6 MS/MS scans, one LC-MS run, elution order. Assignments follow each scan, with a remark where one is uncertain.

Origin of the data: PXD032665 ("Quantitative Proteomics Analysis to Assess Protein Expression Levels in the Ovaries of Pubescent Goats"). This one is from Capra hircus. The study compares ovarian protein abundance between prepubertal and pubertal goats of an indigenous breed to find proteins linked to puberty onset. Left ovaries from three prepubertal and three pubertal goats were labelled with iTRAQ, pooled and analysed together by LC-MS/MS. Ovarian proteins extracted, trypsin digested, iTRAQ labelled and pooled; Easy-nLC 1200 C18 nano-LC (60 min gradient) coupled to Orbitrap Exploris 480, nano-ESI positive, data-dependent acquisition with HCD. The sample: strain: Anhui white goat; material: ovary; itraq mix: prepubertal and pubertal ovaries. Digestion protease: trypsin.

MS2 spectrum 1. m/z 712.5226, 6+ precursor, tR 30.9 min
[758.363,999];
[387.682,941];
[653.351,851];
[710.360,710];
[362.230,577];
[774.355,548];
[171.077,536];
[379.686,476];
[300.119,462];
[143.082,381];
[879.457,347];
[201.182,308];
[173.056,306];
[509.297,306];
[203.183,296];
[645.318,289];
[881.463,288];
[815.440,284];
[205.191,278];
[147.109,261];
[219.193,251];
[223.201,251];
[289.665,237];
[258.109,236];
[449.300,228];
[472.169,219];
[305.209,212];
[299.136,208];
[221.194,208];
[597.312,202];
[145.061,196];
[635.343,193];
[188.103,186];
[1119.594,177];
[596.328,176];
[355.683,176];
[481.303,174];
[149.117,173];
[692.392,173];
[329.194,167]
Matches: unidentified

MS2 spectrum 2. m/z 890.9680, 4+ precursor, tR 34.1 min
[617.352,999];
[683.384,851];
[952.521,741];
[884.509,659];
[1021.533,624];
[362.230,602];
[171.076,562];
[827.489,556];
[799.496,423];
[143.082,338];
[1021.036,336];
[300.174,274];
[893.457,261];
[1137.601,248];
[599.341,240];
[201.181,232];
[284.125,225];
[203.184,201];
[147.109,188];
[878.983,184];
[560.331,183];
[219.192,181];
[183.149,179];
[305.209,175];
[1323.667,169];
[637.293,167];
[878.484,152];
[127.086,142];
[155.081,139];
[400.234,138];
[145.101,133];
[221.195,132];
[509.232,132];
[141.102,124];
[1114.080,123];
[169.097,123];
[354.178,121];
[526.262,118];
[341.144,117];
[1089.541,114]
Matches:
#1 (+304.21)-GPTGPIGP(+15.99)P(+15.99)GPAGQP(+15.99)GDK(+304.21)GEGGAP(+15.99)GVP(+15.99)GIAGPR (very low, 20%)
#2 (+304.21)-GPTGPIGPP(+15.99)GP(+15.99)AGQP(+15.99)GDK(+304.21)GEGGAP(+15.99)GVP(+15.99)GIAGPR (very low, 20%)
These differ only in where the modification sits.
Fragment annotation (best match):
* 127.086 = int. GP-CO
* 141.102 = int. PA-CO
* 143.082 = int. GP(+15.99)-CO
* 155.081 = int. GP
* 169.097 = int. PA
* 171.076 = int. GP(+15.99)
* 284.125 = int. GP(+15.99)P(+15.99)
* 341.144 = int. GP(+15.99)P(+15.99)G
* 354.178 = int. PAGQ
* 362.230 = b1
* 400.234 = y4
* 509.232 = int. P(+15.99)P(+15.99)GPAG
* 560.331 = b3
* 599.341 = b4-H2O
* 617.352 = b4
* 683.384 = y7
* 799.496 = a6
* 827.489 = b6
* 878.484 = y16 2+
* 878.983 = y16 2+ iso1
* 884.509 = b7
* 952.521 = y10
* 1021.036 = y19 2+
* 1021.533 = y19 2+ iso1
* 1137.601 = y13
* 1323.667 = y15

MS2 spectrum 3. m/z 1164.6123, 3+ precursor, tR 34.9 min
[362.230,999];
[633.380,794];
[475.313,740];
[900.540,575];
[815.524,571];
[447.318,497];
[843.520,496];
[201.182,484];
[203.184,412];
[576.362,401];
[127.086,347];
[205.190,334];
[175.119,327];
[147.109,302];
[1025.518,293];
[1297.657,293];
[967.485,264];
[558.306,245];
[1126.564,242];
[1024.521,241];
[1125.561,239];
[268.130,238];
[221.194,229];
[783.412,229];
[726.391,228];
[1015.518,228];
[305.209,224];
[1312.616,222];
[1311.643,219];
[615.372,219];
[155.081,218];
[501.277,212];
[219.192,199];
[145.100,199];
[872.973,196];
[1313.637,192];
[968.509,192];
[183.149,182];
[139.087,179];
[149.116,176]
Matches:
#1 (+304.21)-GLTGPIGPP(+15.99)GPAGAP(+15.99)GDK(+304.21)GETGPSGPAGPTGAR (very low, 30%)
Fragment annotation:
* 127.086 = int. GP-CO
* 155.081 = int. GP
* 175.119 = y1
* 268.130 = int. GPP(+15.99)
* 305.209 = cleaved tag
* 362.230 = b1
* 447.318 = a2
* 475.313 = b2
* 501.277 = y5
* 558.306 = y6
* 576.362 = b3
* 615.372 = b4-H2O
* 633.380 = b4
* 726.391 = y8
* 783.412 = y9
* 815.524 = a6
* 843.520 = b6
* 900.540 = b7
* 967.485 = y11
* 1024.521 = y12
* 1025.518 = y12 iso1
* 1125.561 = y13
* 1126.564 = y13 iso1
* 1311.643 = y15

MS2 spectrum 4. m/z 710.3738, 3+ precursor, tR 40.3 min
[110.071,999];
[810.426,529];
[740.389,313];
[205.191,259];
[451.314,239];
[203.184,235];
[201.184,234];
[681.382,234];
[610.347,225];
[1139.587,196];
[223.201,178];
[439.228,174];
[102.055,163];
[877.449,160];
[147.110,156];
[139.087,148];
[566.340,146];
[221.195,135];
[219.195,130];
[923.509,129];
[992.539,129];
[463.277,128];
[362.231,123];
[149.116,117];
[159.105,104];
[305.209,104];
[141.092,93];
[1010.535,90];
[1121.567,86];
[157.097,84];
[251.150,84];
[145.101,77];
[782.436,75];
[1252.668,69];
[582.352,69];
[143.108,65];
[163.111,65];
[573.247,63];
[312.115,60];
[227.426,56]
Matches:
#1 (+304.21)-GTFAELSELHC(+71.04)DK(+304.21) (fairly high, 90%)
Modified residues: an iTRAQ 8-plex tag on the N-terminus, propionamide on C11 and an iTRAQ 8-plex tag on K13
Explained intensity: 66%
Fragment annotation:
* 102.055 = imm. E
* 110.071 = imm. H
* 251.150 = int. LH
* 305.209 = cleaved tag
* 362.231 = b1
* 439.228 = y4 2+
* 451.314 = y1
* 463.277 = b2
* 566.340 = y2
* 582.352 = a3
* 610.347 = b3
* 681.382 = b4
* 740.389 = y3
* 782.436 = a5
* 810.426 = b5
* 877.449 = y4
* 923.509 = b6
* 992.539 = b7-H2O
* 1010.535 = b7
* 1121.567 = b8-H2O
* 1139.587 = b8
* 1252.668 = b9

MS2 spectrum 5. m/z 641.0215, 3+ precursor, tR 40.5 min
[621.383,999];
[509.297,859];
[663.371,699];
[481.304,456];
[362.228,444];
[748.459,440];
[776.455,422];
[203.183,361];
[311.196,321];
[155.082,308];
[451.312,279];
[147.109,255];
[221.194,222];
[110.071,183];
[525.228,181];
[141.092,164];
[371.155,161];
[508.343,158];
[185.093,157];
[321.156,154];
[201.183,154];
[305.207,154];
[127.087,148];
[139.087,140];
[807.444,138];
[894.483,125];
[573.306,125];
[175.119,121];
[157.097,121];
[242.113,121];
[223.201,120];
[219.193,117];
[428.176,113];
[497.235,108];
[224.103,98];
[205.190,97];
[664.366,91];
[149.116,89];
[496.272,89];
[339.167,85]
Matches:
#1 (+304.21)-GFPGLPGPSGEP(+15.99)GK(+304.21) (fairly high, 90%)
Modified residues: an iTRAQ 8-plex tag on the N-terminus, oxidation on P12 and an iTRAQ 8-plex tag on K14
Explained intensity: 72%
Fragment annotation:
* 127.087 = int. PG-CO
* 155.082 = int. PG
* 157.097 = int. PS-CO
* 185.093 = int. PS
* 224.103 = int. GPS-H2O
* 242.113 = int. GPS
* 311.196 = y3 2+
* 362.228 = b1
* 371.155 = int. PSGE
* 451.312 = y1
* 481.304 = a2
* 496.272 = y7 2+
* 508.343 = y2
* 509.297 = b2
* 525.228 = int. PGPSGE
* 573.306 = y9 2+
* 621.383 = y3
* 663.371 = b4
* 748.459 = a5
* 776.455 = b5
* 807.444 = y5
* 894.483 = y6

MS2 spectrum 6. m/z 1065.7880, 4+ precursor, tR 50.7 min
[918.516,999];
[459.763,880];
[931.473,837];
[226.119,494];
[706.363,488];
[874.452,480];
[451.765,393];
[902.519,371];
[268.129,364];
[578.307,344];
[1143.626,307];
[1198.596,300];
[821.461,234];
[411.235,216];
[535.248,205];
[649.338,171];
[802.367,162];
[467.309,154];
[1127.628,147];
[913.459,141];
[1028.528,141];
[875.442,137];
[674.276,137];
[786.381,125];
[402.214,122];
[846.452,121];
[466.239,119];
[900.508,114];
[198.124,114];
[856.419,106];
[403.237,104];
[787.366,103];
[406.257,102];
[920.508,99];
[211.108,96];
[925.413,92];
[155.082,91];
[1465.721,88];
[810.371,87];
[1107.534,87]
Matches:
#1 (+304.21)-TGDAGPAGPP(+15.99)GPP(+15.99)GPP(+15.99)GPPGPPSGGYDLSFLPQPP(+15.99)QEK(+304.21) (very low, 15%)
#2 (+304.21)-TGDAGPAGPP(+15.99)GPP(+15.99)GPPGPP(+15.99)GPPSGGYDLSFLPQPP(+15.99)QEK(+304.21) (very low, 15%)
These differ only in where the modification sits.
Fragment annotation (best match):
* 155.082 = int. GP
* 198.124 = int. PQ-CO
* 211.108 = int. PP(+15.99)
* 226.119 = int. PQ
* 268.129 = int. GPP(+15.99)
* 406.257 = b1
* 411.235 = y4 2+
* 459.763 = y5 2+
* 535.248 = int. PP(+15.99)GPP(+15.99)G
* 578.307 = b3
* 649.338 = b4
* 706.363 = b5
* 821.461 = y4
* 846.452 = a7
* 874.452 = b7
* 900.508 = y5-H2O
* 913.459 = b8-H2O
* 918.516 = y5
* 931.473 = b8
* 1028.528 = b9
* 1143.626 = y7
* 1198.596 = b11
* 1465.721 = b14